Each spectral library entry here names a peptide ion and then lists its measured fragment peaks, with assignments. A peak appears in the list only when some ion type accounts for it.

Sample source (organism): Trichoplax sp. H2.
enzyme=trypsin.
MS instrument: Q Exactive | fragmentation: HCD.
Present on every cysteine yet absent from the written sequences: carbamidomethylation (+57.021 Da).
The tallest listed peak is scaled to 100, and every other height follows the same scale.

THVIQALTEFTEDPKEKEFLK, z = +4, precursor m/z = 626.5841
197.127  10 <int(LT-H2O)>
203.102  23 <int(TE-CO)>
215.138  9 <int(LT)>
221.128  10 <int(FT-CO)>
226.153  9 <int(PK)>
231.094  25 <int(TE)>
239.112  46 <b2>
249.122  28 <int(FT)>
260.195  15 <y2>
277.116  10 <int(EF)>
290.165  17 <b5++>
325.682  13 <b6++>
338.180  43 <b3>
346.122  16 <int(TED)>
378.163  8 <int(TEF)>
407.262  8 <y3>
432.748  12 <b8++>
451.266  25 <b4>
488.265  7 <b9-H2O++>
493.188  16 <int(FTED)>
509.797  91 <y8++>
536.305  7 <y4>
579.322  29 <b5>
632.346  10 <b6-H2O>
650.358  100 <b6>
664.398  9 <y5>
682.355  30 <y11++>
746.882  9 <y12-H2O++>
755.889  47 <y12++>
763.444  17 <b7>
793.445  14 <y6>
811.399  7 <y13-H2O++>
811.902  8 <y13-NH3++>
820.406  23 <y13++>
846.480  9 <b8-H2O>
870.934  46 <y14++>
1018.588  39 <y8>
How sure: very strong, 99%

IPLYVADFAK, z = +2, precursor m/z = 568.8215
84.081  14 <imm. K-NH3>
86.097  100 <imm. L/I>
120.081  19 <imm. F>
129.102  21 <y1-H2O>
130.086  13 <y1-NH3>
136.075  37 <imm. Y>
147.112  18 <y1>
183.149  37 <a2>
201.123  3 <y2-NH3>
211.144  33 <b2>
218.149  4 <y2>
249.158  10 <int(LY-CO)>
277.151  3 <int(LY)>
365.219  4 <y3>
374.205  4 <int(PLY)>
512.278  2 <y9++>
551.275  10 <y5>
650.347  9 <y6>
813.413  21 <y7>
926.488  12 <y8>
How sure: very strong, 99%

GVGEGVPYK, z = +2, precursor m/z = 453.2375
70.066  10 <imm. P>
72.081  35 <imm. V>
84.045  5 <imm. E-H2O>
84.081  13 <imm. K-NH3>
102.055  5 <imm. E>
129.102  100 <a2>
130.086  8 <y1-NH3>
136.076  11 <imm. Y>
147.113  14 <y1>
157.097  14 <b2>
159.076  4 <int(GE-CO)>
169.061  2 <int(GE-H2O)>
187.071  3 <int(GE)>
197.128  1 <int(VP)>
214.118  1 <b3>
233.128  5 <int(PY-CO)>
244.092  2 <int(GEG)>
261.123  4 <int(PY)>
310.177  2 <y2>
407.228  29 <y3>
563.316  4 <y5>
749.380  6 <y7>
How sure: strong, 90%

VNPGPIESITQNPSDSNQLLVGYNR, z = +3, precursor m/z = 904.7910
186.124  3 <a2>
197.091  3 <b2-NH3>
212.103  3 <int(NP)>
214.118  20 <b2>
230.114  8 <int(TQ)>
243.108  3 <int(QN)>
272.135  3 <y2-NH3>
289.160  16 <y2>
300.117  2 <int(PSD)>
340.187  3 <int(PIE)>
344.157  3 <int(TQN)>
351.166  3 <b4-NH3>
365.218  10 <int(PGPI)>
368.193  4 <b4>
452.222  16 <y3>
494.259  19 <int(PGPIE)>
501.195  3 <int(PSDSN)>
509.245  100 <y4>
561.303  3 <b6-NH3>
581.294  3 <int(PGPIES)>
608.312  56 <y5>
629.252  9 <int(PSDSNQ)>
690.346  3 <b7-NH3>
707.371  2 <b7>
721.394  49 <y6>
731.863  12 <y13++>
834.488  24 <y7>
907.486  9 <b9>
962.535  4 <y8>
1076.583  4 <y9>
1136.586  3 <b11>
1163.605  9 <y10>
1233.608  3 <b12-NH3>
1250.632  13 <b12>
1278.640  8 <y11>
1462.718  17 <y13>
How sure: very strong, 99%